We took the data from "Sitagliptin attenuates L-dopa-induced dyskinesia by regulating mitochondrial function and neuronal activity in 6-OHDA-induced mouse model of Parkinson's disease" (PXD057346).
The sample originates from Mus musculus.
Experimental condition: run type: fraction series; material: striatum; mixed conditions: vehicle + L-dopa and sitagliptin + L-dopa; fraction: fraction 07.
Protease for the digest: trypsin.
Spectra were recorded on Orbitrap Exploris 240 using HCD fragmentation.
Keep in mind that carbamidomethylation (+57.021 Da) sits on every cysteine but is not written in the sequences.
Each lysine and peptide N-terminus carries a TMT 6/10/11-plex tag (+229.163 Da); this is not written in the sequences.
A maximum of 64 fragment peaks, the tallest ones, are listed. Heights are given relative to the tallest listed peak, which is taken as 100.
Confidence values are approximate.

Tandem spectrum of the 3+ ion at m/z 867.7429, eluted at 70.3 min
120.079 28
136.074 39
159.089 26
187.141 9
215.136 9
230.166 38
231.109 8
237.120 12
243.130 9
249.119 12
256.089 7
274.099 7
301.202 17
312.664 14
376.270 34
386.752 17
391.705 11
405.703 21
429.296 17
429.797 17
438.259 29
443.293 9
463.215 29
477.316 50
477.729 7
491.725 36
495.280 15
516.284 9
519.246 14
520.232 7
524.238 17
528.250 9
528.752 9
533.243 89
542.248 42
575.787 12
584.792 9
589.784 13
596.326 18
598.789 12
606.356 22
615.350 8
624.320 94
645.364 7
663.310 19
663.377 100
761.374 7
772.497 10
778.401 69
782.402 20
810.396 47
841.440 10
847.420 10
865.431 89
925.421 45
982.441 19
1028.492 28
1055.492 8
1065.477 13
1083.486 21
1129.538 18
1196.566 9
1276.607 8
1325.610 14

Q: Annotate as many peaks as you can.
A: y1 376.270 | y2 477.316 | y3 606.356 | y4 663.377 | y5 778.401 | y6 865.431 | y7 1028.492 | y8 1129.538 | y9 1276.607 | b1 301.202 | b2 438.259 | b3 495.280 | b4 624.320 | b4^2 312.664 | b5 810.396 | b5^2 405.703 | b6 925.421 | b6^2 463.215 | b7 982.441 | b7^2 491.725 | b8 1083.486 | b8^2 542.248 | b9 1196.566 | b9^2 598.789 | b10 1325.610 | b10^2 663.310 | y4-H2O 645.364 | y5-NH3 761.374 | y6-H2O 847.420 | b8-H2O 1065.477 | b8-H2O^2 533.243 | b9-H2O^2 589.784 | a4 596.326 | a5 782.402 | a8 1055.492 | TL-CO internal 187.141 | TL internal 215.136 | FT-H2O internal 231.109 | LE internal 243.130 | FT internal 249.119 | N[+0.9840]GT-H2O internal 256.089 | N[+0.9840]GT internal 274.099 | immonium F 120.079 | immonium Y 136.074 | immonium W 159.089 | whole tag 230.166

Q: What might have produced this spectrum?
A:
* AHGEWN[+0.9840]GTLEFTYSN[+0.9840]GETK (0.99)

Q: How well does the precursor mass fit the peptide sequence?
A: The mass error is -14.1 ppm, as the calculated m/z is 867.7552.

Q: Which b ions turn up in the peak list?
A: b1, b2, b3, b4, b5, b6, b7, b8, b9 and b10.